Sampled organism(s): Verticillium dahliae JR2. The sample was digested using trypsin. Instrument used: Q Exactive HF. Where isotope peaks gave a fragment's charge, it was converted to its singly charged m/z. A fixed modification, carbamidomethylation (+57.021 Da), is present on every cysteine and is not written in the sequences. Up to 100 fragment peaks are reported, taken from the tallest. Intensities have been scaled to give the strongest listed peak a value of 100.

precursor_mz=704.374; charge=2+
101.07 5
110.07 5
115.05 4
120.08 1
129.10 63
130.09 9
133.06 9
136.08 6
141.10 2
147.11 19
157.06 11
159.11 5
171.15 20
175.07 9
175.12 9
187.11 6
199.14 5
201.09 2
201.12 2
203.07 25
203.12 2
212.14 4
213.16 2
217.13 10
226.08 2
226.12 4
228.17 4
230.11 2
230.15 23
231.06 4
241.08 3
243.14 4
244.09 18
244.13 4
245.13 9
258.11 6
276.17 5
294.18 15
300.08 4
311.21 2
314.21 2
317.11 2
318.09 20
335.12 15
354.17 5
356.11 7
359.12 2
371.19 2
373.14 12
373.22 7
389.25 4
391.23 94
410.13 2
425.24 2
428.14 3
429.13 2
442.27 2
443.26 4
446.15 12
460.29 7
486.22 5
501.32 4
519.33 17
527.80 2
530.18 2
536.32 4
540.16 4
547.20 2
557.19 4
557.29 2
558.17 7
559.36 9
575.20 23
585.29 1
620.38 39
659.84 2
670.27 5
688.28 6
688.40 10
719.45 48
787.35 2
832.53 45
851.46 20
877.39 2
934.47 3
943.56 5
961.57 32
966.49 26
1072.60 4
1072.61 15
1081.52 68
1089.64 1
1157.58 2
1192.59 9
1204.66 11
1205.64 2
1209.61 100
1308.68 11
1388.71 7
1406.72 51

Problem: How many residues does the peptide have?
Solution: It has 12 residues.

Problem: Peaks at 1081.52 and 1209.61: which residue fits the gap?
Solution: Subtraction gives 128.09, which matches the residue mass of lysine (K) (128.09).

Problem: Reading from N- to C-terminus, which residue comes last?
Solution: Arginine (R)

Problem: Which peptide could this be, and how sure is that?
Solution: VVKDDYEVALTR
Estimated confidence: 0.90

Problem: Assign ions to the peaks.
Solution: immonium Y (136.08); a2 (171.15); y1 (175.12); b2 (199.14); y2 (276.17); y3 (389.25); b4-17 (425.24); b4 (442.27); y4 (460.29); b5 (557.29); y5 (559.36); y6 (688.40); y7 (851.46); y8 (966.49); y9 (1081.52); y10-17 (1192.59); y10 (1209.61); y11 (1308.68)

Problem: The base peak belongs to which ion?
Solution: The ion y10 gives the peak at m/z 1209.61; it corresponds to the last 10 residues (KDDYEVALTR), charge 1+.

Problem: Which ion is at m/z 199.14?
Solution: Peak at m/z 199.14, assigned b2: the first 2 residues (VV), charge 1+.

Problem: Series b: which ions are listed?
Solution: b2, b4 and b5.